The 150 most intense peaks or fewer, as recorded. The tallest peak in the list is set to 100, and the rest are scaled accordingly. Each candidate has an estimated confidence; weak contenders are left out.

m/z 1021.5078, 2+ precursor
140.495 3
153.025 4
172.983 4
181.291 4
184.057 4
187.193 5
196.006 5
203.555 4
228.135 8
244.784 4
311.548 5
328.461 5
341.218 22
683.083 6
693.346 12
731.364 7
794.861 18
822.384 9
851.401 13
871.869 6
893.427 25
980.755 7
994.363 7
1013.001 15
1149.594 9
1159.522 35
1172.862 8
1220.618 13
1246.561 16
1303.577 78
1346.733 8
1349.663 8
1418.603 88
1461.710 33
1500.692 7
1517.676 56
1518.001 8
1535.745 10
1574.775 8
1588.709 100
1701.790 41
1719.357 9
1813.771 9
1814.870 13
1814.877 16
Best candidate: NILIAVDGSHEAEWAFNR
Estimated confidence: confident
Chemical formula: C91H136N26O28 | Theoretical neutral mass: 2041.0017 Da | Mass error: -0.3 ppm | Share of listed intensity explained: 76% | Bonds covered: 12 of 17 | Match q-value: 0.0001 | Protein: Putative universal stress protein SAV1710 (SAV1710, Q99TF3) | Residues the ladder does not order: N1-I2, H10-E11, A15-R18
Peak annotations:
228.14: b2
341.22: b3
693.35: y5
794.86: y14 2+
822.38: y6
851.40: y15 2+
893.43: y7
1013.00: prec-NH3 2+
1149.59: b11
1159.52: y9
1220.62: b12
1246.56: y10
1303.58: y11
1349.66: b13
1418.60: y12
1517.68: y13
1535.75: b14
1588.71: y14
1701.79: y15
1814.88: y16

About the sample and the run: organism=Staphylococcus aureus. Recorded for this sample: extract: insoluble protein fraction, trypsin digest. The protease used was trypsin. Instrument | Q Exactive.